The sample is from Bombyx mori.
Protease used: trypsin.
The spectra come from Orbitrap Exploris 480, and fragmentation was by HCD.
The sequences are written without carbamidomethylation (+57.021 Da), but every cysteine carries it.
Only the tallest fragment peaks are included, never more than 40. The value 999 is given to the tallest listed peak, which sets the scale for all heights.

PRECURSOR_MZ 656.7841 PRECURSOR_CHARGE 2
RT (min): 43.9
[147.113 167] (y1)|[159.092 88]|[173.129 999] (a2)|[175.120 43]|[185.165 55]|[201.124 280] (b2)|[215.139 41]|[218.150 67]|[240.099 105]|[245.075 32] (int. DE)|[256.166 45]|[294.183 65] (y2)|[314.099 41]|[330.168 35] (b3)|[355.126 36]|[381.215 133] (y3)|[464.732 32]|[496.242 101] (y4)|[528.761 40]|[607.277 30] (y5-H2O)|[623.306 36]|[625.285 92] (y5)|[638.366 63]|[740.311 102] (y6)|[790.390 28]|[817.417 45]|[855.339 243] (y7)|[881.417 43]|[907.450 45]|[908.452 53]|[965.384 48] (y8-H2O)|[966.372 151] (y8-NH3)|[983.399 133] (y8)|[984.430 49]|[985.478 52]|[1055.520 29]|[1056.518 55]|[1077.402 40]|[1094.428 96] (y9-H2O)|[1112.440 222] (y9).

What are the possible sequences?
  SLEQDDEDSFK - 99%

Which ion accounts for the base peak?
m/z 173.129 is a2: the first 2 residues (SL), charge 1+, minus CO.